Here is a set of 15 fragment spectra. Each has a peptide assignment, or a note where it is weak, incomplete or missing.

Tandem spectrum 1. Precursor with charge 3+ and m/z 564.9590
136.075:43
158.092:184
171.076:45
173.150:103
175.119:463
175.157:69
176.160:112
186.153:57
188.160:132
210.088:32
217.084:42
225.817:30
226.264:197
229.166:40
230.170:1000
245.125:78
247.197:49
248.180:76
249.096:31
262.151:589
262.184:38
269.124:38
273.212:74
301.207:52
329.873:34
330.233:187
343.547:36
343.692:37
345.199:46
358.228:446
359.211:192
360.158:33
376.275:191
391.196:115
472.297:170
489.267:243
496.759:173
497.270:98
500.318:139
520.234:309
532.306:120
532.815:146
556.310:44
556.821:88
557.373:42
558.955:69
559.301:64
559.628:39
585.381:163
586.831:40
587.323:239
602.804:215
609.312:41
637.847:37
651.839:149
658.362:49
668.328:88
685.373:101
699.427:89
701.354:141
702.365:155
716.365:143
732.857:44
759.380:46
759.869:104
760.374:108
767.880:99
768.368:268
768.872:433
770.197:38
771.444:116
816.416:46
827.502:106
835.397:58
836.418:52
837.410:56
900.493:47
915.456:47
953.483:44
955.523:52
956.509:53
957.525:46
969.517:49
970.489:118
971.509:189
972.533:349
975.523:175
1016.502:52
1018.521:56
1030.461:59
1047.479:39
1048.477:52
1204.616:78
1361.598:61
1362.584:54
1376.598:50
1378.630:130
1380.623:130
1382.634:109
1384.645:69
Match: [TMT6plex]-QMPDK[TMT6plex]DEESR (confident)
Peak assignments:
158.09  y1-NH3
175.12  y1
230.17  tag ion
245.13  y2-NH3
262.15  y2
330.23  a1
358.23  b1
391.20  y3
489.27  b2
496.76  y6^2+
520.23  y4
558.96  p-H2O^3+
587.32  b6^2+
602.80  y8^2+
651.84  b7^2+
668.33  y9^2+
685.37  internal PDK[TMT6plex]D
701.35  b4
716.37  b8^2+
759.87  b9^2+
760.37  b9^2+ 13C
1204.62  y8

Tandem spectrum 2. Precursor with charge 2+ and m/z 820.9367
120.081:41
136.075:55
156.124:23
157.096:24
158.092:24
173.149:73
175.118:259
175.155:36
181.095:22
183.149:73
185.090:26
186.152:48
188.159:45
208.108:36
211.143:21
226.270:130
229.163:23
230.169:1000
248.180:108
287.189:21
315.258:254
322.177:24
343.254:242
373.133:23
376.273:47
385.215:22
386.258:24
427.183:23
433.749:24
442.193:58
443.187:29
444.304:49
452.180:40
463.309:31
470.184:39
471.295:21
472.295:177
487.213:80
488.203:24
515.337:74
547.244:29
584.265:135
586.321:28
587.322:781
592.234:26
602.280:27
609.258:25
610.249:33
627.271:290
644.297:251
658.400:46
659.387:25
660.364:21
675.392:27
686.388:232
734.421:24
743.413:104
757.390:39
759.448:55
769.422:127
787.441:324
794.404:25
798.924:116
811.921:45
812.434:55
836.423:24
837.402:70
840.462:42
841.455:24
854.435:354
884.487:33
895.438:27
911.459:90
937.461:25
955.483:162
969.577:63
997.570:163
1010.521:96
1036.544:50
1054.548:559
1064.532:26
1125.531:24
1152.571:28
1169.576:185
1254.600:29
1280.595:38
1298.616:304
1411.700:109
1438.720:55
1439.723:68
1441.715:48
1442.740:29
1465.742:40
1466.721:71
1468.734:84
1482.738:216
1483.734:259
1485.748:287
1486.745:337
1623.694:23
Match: [TMT6plex]-IEDVTPIPSDST[Dehydrated]R (possible) or [TMT6plex]-IEDVTPIPSDS[Dehydrated]TR (unlikely) or [TMT6plex]-IEDVTPIPSD[Dehydrated]STR (unlikely)
The site of the modification is ambiguous.
Peak assignments (top candidate):
157.10  internal PS-CO
158.09  y1-NH3
175.12  y1
183.15  internal PI-CO
185.09  internal PS
211.14  internal PI
230.17  tag ion
315.26  a1
343.25  b1
373.13  internal SDST[Dehydrated]
443.19  y4-NH3
444.30  a2
470.18  internal PSDST[Dehydrated]
472.30  b2
547.24  y5
587.32  b3
627.27  y6-NH3
644.30  y6
686.39  b4
769.42  b5-H2O
787.44  b5
836.42  y8-H2O
837.40  y8-NH3
854.44  y8
884.49  b6
937.46  y9-H2O
955.48  y9
969.58  a7
997.57  b7
1036.54  y10-H2O
1054.55  y10
1169.58  y11
1280.60  y12-H2O
1298.62  y12

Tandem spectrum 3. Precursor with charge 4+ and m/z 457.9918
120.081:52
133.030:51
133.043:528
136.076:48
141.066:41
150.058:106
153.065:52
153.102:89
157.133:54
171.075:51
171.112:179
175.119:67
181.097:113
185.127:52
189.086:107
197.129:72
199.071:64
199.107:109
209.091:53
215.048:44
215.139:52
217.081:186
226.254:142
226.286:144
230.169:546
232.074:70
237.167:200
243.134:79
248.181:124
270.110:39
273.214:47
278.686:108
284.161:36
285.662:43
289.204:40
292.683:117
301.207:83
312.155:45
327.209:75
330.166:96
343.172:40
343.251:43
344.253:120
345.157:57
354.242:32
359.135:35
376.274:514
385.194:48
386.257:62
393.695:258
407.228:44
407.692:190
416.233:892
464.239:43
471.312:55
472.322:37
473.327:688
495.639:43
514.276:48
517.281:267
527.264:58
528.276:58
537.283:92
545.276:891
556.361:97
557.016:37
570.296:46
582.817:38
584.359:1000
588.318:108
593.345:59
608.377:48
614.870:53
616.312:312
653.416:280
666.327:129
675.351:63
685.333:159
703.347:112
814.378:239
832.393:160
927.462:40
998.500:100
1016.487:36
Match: no confident match

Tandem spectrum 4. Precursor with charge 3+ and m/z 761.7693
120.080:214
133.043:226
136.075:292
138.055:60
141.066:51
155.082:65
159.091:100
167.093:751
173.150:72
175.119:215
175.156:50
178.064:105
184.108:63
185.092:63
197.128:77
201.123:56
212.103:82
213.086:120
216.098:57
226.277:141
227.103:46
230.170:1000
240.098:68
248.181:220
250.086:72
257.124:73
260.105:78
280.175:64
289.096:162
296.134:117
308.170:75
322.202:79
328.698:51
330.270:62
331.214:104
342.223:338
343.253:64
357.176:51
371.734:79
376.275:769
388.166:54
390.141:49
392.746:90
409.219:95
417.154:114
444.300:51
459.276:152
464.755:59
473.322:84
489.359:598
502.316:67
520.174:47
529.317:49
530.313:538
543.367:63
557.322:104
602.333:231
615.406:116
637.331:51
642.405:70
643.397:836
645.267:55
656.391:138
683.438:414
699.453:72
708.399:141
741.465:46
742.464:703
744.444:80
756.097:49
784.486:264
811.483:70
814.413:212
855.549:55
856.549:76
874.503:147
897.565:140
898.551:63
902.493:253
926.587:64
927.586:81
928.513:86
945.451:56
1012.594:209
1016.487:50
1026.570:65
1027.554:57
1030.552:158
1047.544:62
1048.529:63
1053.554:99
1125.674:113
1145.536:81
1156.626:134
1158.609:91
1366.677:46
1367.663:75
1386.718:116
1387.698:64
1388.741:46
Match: [TMT6plex]-TQAIVC[Carbamidomethyl]QQLDLTH[Carbamidomethyl]LK[TMT6plex] (probable)
Peak assignments:
133.04  immonium C(cam)
230.17  tag ion
257.12  internal QQ
260.11  internal VC[Carbamidomethyl]
280.18  internal H[Carbamidomethyl]L-CO
289.10  internal C[Carbamidomethyl]Q
296.13  internal TH[Carbamidomethyl]
308.17  internal H[Carbamidomethyl]L
331.21  b1
342.22  y3^2+
357.18  internal QLD
376.28  y1
388.17  internal VC[Carbamidomethyl]Q
392.75  y4^2+
409.22  internal LTH[Carbamidomethyl]
417.15  internal C[Carbamidomethyl]QQ
459.28  b2
489.36  y2
502.32  a3
530.31  b3
643.40  b4
683.44  y3
742.46  b5
756.10  p-NH3^3+
784.49  y4
874.50  a6
897.57  y5
902.49  b6
1012.59  y6
1030.55  b7
1125.67  y7
1158.61  b8
1386.72  b10

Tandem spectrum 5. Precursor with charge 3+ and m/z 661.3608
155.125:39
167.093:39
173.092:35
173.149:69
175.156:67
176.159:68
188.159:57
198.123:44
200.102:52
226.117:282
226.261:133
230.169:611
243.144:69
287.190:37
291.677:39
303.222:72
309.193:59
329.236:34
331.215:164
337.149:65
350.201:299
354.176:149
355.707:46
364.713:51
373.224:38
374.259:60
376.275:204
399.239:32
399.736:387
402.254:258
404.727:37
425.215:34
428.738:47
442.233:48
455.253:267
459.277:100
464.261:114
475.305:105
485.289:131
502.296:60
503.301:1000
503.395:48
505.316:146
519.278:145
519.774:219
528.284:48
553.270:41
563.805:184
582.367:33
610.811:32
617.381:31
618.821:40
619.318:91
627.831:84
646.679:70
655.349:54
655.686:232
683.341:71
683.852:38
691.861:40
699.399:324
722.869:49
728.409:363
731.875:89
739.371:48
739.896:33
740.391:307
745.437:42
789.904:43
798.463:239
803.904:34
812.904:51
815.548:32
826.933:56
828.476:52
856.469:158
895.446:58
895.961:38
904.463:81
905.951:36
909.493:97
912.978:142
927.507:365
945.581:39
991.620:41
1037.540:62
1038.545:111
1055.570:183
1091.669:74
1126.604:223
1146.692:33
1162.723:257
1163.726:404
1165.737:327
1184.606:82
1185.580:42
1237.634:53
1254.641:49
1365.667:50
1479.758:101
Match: [TMT6plex]-TATPQQAQEVH[Carbamidomethyl]EK[TMT6plex] (probable)
Peak assignments:
173.09  internal AT
198.12  internal PQ-CO
200.10  internal QA
226.12  internal PQ
230.17  tag ion
303.22  a1
331.22  b1
350.20  y3^2+
354.18  internal PQQ
374.26  a2
376.28  y1
399.74  y4^2+
402.25  b2
425.22  internal PQQA
455.25  y5-H2O^2+
464.26  y5^2+
475.31  a3
485.29  b3-H2O
503.30  b3
505.32  y2
519.28  y6-H2O^2+
519.77  y6-NH3^2+
528.28  y6^2+
553.27  internal PQQAQ
563.81  y7^2+
618.82  y8-H2O^2+
619.32  y8-NH3^2+
627.83  y8^2+
655.35  p-H2O^3+
655.69  p-NH3^3+
683.34  y9-NH3^2+
691.86  y9^2+
699.40  y3
728.41  b5
731.88  y10-NH3^2+
739.37  b11^2+
740.39  y10^2+
798.46  y4
803.90  b12^2+
828.48  a6
856.47  b6
909.49  b7-H2O
927.51  b7
1037.54  b8-H2O
1038.55  b8-NH3
1055.57  b8
1126.60  y7
1184.61  b9
1237.63  y8-NH3
1254.64  y8
1479.76  y10

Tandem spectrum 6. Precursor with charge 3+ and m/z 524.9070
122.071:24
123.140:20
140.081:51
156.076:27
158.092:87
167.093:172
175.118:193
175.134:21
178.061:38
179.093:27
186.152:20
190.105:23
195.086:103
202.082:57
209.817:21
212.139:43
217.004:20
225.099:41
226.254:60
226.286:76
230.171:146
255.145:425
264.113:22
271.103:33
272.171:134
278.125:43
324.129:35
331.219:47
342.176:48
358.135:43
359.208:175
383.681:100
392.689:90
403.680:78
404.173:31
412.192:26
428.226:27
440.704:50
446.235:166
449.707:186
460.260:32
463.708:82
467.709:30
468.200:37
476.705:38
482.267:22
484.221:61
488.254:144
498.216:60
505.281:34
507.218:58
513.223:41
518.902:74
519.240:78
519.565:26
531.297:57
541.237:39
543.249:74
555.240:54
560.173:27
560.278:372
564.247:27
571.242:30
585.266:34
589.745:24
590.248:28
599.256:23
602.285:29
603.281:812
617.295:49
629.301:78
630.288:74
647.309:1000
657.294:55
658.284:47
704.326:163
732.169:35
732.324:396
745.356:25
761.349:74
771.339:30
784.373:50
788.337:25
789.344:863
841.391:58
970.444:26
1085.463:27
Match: [TMT6plex]-EEDEGHSNSSPR (confident)
Peak assignments:
158.09  y1-NH3
167.09  internal GH-CO
175.12  y1
195.09  internal GH
202.08  internal SN
225.10  internal HS
230.17  tag ion
255.15  y2-NH3
272.17  y2
324.13  internal EGH
331.22  a1
342.18  y3-NH3
359.21  b1
383.68  y7-H2O^2+
392.69  y7^2+
412.19  y8-H2O^2+
428.23  y4-H2O
446.24  y4
460.26  a2
463.71  b6^2+
488.25  b2
498.22  b7-H2O^2+
507.22  b7^2+
518.90  p-H2O^3+
519.24  p-H2O^3+ 13C
543.25  y5-NH3
555.24  b8-H2O^2+
560.28  y5
564.25  b8^2+
585.27  b3-H2O
603.28  b3
629.30  y6-H2O
630.29  y6-NH3
647.31  y6
704.33  a4
732.32  b4
761.35  a5
771.34  b5-H2O
784.37  y7
789.34  b5
841.39  y8
970.44  y9
1085.46  y10

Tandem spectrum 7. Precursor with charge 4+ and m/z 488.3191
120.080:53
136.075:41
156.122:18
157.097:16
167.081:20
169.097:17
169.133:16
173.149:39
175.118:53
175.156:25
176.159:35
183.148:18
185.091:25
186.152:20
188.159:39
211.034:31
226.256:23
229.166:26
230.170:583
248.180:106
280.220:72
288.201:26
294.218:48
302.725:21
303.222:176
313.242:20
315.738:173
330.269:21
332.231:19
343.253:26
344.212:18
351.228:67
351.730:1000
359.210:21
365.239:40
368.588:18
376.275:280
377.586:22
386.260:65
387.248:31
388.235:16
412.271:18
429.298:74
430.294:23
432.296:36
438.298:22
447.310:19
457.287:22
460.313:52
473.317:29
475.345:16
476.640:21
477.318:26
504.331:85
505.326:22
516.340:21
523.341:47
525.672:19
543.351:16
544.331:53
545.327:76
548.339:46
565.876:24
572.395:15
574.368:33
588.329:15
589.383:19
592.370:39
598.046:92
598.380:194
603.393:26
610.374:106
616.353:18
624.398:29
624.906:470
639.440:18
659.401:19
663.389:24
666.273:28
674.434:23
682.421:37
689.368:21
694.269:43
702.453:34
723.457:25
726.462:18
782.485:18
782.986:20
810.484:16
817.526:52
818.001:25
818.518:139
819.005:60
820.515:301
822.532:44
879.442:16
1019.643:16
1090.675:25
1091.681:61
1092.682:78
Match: [TMT6plex]-K[TMT6plex]N[Deamidated]AK[TMT6plex]PLSFK[TMT6plex] (confident)
Peak assignments:
120.08  immonium F
230.17  tag ion
294.22  b1^2+
351.73  b2^2+
376.28  y1
377.59  b4^3+
387.25  b3^2+
429.30  internal AK[TMT6plex]
476.64  b7^3+
523.34  y2
525.67  b8^3+
544.33  internal N[Deamidated]AK[TMT6plex]
565.88  b4^2+
589.38  y6^2+
592.37  y3-H2O
610.37  y3
624.91  y7^2+
639.44  internal AK[TMT6plex]PL
682.42  y8^2+
702.45  b2
723.46  y4
820.52  y5

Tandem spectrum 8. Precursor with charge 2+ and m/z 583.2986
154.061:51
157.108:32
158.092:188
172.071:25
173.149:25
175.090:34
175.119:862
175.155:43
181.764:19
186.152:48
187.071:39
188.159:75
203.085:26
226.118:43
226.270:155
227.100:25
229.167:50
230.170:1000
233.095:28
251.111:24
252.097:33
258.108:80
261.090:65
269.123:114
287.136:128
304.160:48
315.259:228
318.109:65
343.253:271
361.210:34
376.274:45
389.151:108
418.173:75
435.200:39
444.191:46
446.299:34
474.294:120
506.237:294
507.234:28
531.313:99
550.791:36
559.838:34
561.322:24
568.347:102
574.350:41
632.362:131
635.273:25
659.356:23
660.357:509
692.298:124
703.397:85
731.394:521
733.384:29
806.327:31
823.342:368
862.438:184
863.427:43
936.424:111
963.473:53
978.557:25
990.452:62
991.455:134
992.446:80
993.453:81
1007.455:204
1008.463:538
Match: [TMT6plex]-IMGEAMER (confident)
Peak assignments:
157.11  y1-H2O
158.09  y1-NH3
175.09  internal AM-CO
175.12  y1
187.07  internal GE
203.09  internal AM
230.17  tag ion
233.10  internal ME-CO
258.11  internal GEA
261.09  internal ME
287.14  y2-NH3
304.16  y2
315.26  a1
318.11  internal MGE
343.25  b1
389.15  internal MGEA
418.17  y3-NH3
435.20  y3
446.30  a2
474.29  b2
506.24  y4
531.31  b3
632.36  a4
635.27  y5
660.36  b4
692.30  y6
703.40  a5
731.39  b5
823.34  y7
862.44  b6

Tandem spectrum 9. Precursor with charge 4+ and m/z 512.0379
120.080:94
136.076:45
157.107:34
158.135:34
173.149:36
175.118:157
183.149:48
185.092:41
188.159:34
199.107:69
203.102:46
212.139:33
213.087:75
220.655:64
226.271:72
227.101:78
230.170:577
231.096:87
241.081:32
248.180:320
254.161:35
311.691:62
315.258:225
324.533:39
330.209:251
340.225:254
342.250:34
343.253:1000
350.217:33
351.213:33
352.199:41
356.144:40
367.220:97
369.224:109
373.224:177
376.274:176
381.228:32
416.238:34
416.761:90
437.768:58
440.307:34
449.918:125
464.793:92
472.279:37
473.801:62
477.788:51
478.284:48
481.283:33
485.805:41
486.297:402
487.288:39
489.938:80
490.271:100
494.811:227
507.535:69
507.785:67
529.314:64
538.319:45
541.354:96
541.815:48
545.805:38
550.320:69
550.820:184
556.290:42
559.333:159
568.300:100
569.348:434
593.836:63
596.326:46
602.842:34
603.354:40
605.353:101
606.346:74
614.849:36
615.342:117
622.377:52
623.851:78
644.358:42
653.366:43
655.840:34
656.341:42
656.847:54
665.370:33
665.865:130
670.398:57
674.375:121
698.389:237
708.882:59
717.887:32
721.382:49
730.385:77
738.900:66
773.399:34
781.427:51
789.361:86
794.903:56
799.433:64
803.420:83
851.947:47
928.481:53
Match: [TMT6plex]-IPEETEEPIRPRPPR (confident)
Peak assignments:
157.11  y1-H2O
175.12  y1
199.11  internal PE-CO
203.10  internal ET-CO
213.09  internal ET-H2O
227.10  internal PE
230.17  tag ion
231.10  internal ET
254.16  y2-H2O
311.69  y5^2+
315.26  a1
330.21  y8^3+
343.25  b1
351.21  y3-H2O
352.20  y3-NH3
356.14  internal PEE
369.22  y3
373.22  y9^3+
381.23  y6-NH3^2+
416.24  y10^3+
437.77  y7-NH3^2+
440.31  b2
449.92  y11^3+
486.30  y8-NH3^2+
494.81  y8^2+
507.54  p-H2O^4+
507.79  p-NH3^4+
541.35  a3
550.32  y9-H2O^2+
550.82  y9-NH3^2+
559.33  y9^2+
568.30  y14^3+
569.35  b3
605.35  y5-NH3
614.85  y10-H2O^2+
615.34  y10-NH3^2+
622.38  y5
623.85  y10^2+
665.37  y11-H2O^2+
665.87  y11-NH3^2+
670.40  a4
674.38  y11^2+
698.39  b4
730.39  y12-NH3^2+
738.90  y12^2+
781.43  b5-H2O
794.90  y13-NH3^2+
799.43  b5
803.42  y13^2+
851.95  y14^2+
928.48  b6

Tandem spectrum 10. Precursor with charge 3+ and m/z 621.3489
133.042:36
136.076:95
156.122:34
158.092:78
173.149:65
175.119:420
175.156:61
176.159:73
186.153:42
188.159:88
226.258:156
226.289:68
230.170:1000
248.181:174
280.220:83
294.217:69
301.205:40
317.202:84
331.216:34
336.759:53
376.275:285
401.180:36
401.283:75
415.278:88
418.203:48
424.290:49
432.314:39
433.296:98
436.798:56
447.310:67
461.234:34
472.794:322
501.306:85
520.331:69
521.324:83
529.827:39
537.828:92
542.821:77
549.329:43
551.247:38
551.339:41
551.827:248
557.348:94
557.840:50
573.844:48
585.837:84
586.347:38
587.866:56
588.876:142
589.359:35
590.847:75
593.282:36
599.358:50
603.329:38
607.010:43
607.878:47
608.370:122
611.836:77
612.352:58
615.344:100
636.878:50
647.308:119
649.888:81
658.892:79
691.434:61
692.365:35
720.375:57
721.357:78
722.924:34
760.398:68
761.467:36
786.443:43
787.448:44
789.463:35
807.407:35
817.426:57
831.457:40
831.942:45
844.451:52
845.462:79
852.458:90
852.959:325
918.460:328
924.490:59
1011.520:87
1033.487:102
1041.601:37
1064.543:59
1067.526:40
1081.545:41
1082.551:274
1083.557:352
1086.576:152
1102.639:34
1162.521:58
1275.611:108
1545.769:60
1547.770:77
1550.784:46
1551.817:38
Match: [TMT6plex]-K[TMT6plex]LEN[Deamidated]GTITQNER (confident)
Peak assignments:
158.09  y1-NH3
175.12  y1
230.17  tag ion
294.22  b1^2+
401.18  y3-NH3
415.28  b3^2+
418.20  y3
472.79  b4^2+
501.31  b5^2+
542.82  b6-H2O^2+
551.83  b6^2+
599.36  b7-H2O^2+
608.37  b7^2+
615.34  p-H2O^3+
647.31  y5
649.89  b8-H2O^2+
658.89  b8^2+
722.92  b9^2+
760.40  y6
918.46  y8
1033.49  y9
1102.64  b6
1162.52  y10
1275.61  y11

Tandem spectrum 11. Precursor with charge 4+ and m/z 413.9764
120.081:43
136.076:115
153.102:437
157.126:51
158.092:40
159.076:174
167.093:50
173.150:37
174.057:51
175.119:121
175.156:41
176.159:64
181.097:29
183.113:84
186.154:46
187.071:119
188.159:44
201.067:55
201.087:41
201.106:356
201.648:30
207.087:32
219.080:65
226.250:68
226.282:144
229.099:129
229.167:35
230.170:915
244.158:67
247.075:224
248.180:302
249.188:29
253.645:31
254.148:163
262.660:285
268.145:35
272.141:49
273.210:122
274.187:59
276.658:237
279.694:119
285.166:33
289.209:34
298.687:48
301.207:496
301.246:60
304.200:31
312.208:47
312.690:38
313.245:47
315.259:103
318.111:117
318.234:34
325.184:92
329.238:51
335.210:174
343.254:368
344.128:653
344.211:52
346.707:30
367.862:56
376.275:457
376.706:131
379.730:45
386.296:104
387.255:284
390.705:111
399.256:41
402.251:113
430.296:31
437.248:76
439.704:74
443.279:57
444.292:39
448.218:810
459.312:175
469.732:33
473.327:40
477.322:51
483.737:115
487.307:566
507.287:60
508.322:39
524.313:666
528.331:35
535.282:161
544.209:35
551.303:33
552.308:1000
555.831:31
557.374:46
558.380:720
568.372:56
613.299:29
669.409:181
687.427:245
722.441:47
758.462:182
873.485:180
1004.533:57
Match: [TMT6plex]-ANHPMDAEVT[Dehydrated]K[TMT6plex] (probable)
Peak assignments:
159.08  internal DA-CO
183.11  internal VT[Dehydrated]
187.07  internal DA
201.09  internal AE
201.11  internal PM-CO
219.08  internal MD-CO
229.10  internal PM
230.17  tag ion
247.08  internal MD
268.15  b3-NH3^2+
273.21  a1
276.66  b3^2+
279.69  y3^2+
301.21  b1
318.11  internal MDA
325.18  b4^2+
335.21  y4-H2O^2+
344.13  internal PMD
344.21  y4^2+
376.28  y1
379.73  y5^2+
387.26  a2
390.71  b5^2+
437.25  y6^2+
439.70  b6-NH3^2+
448.22  b6^2+
459.31  y2
483.74  b7^2+
524.31  a3
535.28  b3-NH3
544.21  internal PMDAE
552.31  b3
558.38  y3
669.41  y4-H2O
687.43  y4
758.46  y5
873.49  y6
1004.53  y7

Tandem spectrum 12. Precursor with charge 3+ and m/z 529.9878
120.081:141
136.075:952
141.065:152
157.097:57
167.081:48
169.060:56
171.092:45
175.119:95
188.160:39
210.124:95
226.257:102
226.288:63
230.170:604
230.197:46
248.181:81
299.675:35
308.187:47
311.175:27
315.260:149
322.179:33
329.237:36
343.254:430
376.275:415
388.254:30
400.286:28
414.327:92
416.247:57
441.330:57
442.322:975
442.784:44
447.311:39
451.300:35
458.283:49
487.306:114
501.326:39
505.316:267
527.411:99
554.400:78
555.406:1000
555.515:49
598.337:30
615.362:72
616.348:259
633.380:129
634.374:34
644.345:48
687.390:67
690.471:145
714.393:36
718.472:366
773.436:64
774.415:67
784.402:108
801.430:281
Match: not identified

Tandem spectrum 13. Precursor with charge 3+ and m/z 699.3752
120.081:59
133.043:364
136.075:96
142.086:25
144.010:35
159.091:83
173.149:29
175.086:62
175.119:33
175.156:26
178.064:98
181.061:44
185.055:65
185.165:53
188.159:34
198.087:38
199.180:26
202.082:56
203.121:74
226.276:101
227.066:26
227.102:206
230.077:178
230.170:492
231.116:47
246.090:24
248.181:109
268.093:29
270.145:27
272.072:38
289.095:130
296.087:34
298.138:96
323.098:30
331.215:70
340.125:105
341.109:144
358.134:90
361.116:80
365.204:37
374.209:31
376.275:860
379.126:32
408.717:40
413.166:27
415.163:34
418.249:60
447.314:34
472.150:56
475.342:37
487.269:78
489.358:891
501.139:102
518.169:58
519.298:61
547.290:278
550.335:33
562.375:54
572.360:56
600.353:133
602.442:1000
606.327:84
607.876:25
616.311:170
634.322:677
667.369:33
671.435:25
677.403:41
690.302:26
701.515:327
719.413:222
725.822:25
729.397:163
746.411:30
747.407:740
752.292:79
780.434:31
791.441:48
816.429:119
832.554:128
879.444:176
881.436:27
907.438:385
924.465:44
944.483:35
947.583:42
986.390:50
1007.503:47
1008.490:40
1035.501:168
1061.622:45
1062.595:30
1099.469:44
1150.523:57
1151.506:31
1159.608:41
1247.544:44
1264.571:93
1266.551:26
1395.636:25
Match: [TMT6plex]-TSESLC[Carbamidomethyl]QNN[Deamidated]MVILK[TMT6plex] (possible) or [TMT6plex]-TSESLC[Carbamidomethyl]QN[Deamidated]NMVILK[TMT6plex] (possible)
The site of the modification is ambiguous.
Peak assignments (top candidate):
133.04  immonium C(cam)
202.08  internal NN[Deamidated]-CO
203.12  internal MV-CO
230.08  internal NN[Deamidated]
230.17  tag ion
231.12  internal MV
289.10  internal C[Carbamidomethyl]Q
331.22  b1
358.13  internal QNN[Deamidated]
361.12  internal NN[Deamidated]M
376.28  y1
418.25  b2
489.36  y2
519.30  a3
547.29  b3
602.44  y3
606.33  a4
616.31  b4-H2O
634.32  b4
701.52  y4
719.41  a5
729.40  b5-H2O
747.41  b5
832.55  y5
879.44  a6
907.44  b6
947.58  y6
1007.50  a7
1035.50  b7
1061.62  y7
1247.54  b9-NH3
1264.57  b9

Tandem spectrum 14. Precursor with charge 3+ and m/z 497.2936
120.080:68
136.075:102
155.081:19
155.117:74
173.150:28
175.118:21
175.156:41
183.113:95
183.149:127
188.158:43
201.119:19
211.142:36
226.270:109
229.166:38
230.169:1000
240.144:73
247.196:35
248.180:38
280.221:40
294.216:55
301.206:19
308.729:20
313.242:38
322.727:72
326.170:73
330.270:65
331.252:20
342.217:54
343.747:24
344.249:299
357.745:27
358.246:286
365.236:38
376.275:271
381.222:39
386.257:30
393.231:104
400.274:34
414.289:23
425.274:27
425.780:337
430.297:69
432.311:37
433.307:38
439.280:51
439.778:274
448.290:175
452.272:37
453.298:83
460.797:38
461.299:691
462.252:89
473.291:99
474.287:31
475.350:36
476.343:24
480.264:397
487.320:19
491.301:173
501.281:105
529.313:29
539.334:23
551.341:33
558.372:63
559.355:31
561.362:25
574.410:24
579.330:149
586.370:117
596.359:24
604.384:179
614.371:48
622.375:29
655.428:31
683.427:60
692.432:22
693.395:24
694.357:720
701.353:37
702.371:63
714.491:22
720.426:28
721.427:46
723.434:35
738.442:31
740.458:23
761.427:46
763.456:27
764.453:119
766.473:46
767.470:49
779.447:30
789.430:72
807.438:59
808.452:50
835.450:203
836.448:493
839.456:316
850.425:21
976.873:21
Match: no reliable match

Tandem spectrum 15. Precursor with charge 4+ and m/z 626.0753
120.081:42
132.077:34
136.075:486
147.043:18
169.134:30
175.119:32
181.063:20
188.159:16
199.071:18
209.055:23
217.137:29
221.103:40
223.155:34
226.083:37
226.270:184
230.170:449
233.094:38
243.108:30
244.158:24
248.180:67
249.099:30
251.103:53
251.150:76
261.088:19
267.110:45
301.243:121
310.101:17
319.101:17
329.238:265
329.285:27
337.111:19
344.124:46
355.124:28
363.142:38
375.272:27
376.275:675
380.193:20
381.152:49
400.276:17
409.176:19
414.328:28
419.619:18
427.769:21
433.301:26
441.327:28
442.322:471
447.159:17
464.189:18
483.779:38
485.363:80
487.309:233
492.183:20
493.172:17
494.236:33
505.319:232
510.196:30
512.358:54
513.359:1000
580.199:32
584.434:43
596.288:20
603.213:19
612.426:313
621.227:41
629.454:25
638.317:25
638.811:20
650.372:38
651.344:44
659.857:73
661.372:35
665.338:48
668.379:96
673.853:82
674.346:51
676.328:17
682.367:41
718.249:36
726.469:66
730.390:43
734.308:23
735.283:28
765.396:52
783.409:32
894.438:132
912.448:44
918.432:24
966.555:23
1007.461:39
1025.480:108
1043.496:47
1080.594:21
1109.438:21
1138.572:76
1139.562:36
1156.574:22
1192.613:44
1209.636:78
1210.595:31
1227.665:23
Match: no confident match

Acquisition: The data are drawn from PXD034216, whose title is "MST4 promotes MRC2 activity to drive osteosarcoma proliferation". Organism: Homo sapiens. Sample details: strain: SaOS-2; material: osteosarcoma cells; tmt mix: MST4 overexpression and empty vector control, three replicates each. Enzyme: trypsin. The spectra come from Orbitrap Fusion, and fragmentation was by HCD.